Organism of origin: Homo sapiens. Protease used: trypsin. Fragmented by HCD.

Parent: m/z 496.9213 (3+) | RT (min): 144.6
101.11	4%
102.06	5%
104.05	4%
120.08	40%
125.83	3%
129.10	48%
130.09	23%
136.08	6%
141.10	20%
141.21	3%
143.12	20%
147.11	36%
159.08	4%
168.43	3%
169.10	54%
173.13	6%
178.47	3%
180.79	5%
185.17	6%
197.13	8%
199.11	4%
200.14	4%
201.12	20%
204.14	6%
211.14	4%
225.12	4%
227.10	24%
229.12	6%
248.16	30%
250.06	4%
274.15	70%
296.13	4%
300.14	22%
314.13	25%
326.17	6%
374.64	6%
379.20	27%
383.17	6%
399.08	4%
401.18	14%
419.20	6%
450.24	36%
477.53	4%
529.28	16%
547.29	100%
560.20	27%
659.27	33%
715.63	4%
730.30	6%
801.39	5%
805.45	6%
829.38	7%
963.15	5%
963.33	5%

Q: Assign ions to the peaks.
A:
ion	m/z
y1	147.11
y2	248.16
y3	379.20
y4	450.24
y5	547.29
y5²⁺	274.15
b2	197.13
b3	326.17
b6	659.27
b8	829.38
y1-H2O	129.10
y1-NH3	130.09
y5-H2O	529.28
int(PA-CO)	141.10
int(PA)	169.10
int(PE-CO)	199.11
int(DL-CO)	201.12
int(IP)	211.14
int(PE)	227.10
int(DL)	229.12
int(PES-H2O)	296.13
int(PAM)	300.14
int(PES)	314.13
int(PAMT)	401.18
int(PESMD)	560.20
imm(K)	101.11
imm(E)	102.06
imm(M)	104.05

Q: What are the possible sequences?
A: VPESMDLGIPAMTK, 0.99

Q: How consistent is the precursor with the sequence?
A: The expected m/z is 496.9194, making the error +3.8 ppm.

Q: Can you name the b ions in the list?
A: b2, b3, b6 and b8.